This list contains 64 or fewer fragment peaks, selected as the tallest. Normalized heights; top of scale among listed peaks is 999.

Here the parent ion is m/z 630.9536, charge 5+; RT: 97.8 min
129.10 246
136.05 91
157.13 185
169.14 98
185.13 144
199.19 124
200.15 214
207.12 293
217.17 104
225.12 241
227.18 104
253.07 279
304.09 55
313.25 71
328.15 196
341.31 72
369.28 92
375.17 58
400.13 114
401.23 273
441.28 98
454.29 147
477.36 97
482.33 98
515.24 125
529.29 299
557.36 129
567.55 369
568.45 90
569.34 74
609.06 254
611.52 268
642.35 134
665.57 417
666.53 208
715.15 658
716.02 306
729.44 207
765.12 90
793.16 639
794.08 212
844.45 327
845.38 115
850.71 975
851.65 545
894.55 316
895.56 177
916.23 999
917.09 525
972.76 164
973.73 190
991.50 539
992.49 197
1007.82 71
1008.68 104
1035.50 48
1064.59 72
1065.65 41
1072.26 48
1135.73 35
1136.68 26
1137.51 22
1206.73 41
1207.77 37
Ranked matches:
* LKVILPDDIGAALMDGVVLCHLANHIRPR isolated at M+1: leaning
Peak assignments:
157.13	y1-H2O
225.12	b2-NH3
313.25	a3
341.31	b3
454.29	b4
529.29	y14+++
557.36	y9++
567.55	b5 or y15+++
609.06	y10++
665.57	y11++
715.15	y20+++ or y12++
793.16	y14++
850.71	y15++
894.55	b8
895.56	b8 isotope
916.23	y16++
972.76	y17++
1064.59	b10
1065.65	b10 isotope
1072.26	y20++
1135.73	b11
1136.68	b11 isotope
1206.73	b12
1207.77	b12 isotope

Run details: The sample was obtained from Mus musculus. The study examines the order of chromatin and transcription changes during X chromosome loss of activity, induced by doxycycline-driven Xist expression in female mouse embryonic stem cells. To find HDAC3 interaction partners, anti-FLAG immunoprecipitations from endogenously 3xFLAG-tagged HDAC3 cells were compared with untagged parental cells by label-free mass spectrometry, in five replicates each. Recorded for this sample: strain: TX1072 female embryonic stem cell line or derived clone; material: embryonic stem cell nuclear extract; extract: anti-FLAG immunoprecipitation, on-bead digest. The peptides come from proteins digested with trypsin. The measurements used Orbitrap Fusion as the mass spectrometer and HCD for fragmentation. Low-resolution MS/MS; allow 0.5 m/z on fragment masses.